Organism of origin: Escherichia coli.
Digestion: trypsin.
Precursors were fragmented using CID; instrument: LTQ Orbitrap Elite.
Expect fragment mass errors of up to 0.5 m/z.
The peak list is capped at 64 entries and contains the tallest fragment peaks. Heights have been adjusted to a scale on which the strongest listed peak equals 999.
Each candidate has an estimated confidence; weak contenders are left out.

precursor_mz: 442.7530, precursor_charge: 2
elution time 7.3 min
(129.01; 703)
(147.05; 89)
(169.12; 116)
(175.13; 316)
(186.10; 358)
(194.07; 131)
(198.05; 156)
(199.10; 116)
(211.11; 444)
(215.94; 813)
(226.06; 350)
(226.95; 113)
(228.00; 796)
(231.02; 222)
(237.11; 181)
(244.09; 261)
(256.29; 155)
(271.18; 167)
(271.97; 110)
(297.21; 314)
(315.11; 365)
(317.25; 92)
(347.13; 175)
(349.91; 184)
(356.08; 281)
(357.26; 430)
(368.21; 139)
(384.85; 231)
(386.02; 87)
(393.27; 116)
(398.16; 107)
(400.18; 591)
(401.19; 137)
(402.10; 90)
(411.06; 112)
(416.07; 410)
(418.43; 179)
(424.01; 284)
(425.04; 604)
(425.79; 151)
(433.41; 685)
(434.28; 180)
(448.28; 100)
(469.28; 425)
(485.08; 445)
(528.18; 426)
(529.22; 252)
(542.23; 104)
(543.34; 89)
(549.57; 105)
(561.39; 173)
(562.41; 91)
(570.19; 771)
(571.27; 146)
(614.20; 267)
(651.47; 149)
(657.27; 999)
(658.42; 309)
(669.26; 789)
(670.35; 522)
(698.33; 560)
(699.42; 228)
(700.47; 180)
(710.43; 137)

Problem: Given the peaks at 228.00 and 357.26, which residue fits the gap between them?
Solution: Between the peaks lies a gap of 129.26, matching glutamate (E), for which the residue mass is 129.04.

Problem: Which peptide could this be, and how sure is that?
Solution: VQEQPKR, probability 98%

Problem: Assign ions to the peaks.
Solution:
y1	175.13
y3	400.18
y4	528.18
y5	657.27
y6²⁺	393.27
b2	228.00
b3	357.26
b4	485.08
b6	710.43
b2-NH3	211.11
precursor-H2O²⁺	433.41
y3+i	401.19
y5+i	658.42